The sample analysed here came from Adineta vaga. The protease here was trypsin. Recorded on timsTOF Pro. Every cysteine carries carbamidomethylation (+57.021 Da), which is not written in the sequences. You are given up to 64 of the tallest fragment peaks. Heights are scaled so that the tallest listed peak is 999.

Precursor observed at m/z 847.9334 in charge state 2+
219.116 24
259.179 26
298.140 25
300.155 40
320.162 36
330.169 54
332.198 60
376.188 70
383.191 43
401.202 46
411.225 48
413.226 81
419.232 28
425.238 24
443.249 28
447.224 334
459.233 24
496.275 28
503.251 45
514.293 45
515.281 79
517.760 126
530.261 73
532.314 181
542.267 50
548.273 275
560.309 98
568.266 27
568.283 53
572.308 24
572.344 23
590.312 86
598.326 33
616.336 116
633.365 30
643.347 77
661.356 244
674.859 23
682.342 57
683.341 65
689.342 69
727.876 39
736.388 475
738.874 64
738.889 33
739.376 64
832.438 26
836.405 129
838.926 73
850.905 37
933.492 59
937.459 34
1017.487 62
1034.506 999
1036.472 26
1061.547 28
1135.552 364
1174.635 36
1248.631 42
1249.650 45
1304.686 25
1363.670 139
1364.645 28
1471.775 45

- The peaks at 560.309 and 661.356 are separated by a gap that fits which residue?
  For a gap of 101.047, the match is threonine (T), with residue mass 101.048.

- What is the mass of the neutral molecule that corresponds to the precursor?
  Subtract 1.00728 from the m/z and multiply the result by 2: 1693.852 Da.

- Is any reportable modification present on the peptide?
  Nope.

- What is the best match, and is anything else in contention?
  AFIDITPTFFETHR
Probability correct: 99%

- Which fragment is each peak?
  - y8, 1034.506
- y9, 1135.552
- b4, 447.224
- b6, 661.356
- a5, 532.314
- y11, 1363.670
- y6, 836.405
- y8^2+, 517.760
- b5, 560.309
- y3, 413.226
- b6-18, 643.347
- p-18^2+, 838.926
- int FID, 376.188
- y5, 689.342
- y12^2+ iso1, 739.376
- y12^2+, 738.874
- y8-17, 1017.487
- b3, 332.198
- y11^2+, 682.342
- int DIT, 330.169
- y9^2+, 568.283
- y4, 542.267
- y10, 1248.631
- int TPT, 300.155
- y7, 937.459
- a6, 633.365
- a4, 419.232
- int IDIT, 443.249
- b2, 219.116

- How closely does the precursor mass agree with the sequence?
  Using the theoretical m/z of 847.9305, one obtains an error of +3.4 ppm.

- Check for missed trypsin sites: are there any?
  It has none.

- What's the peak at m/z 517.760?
  For m/z 517.760, the assignment is y8^2+: the last 8 residues (PTFFETHR), charge 2+.

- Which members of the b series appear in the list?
  b2, b3, b4, b5 and b6.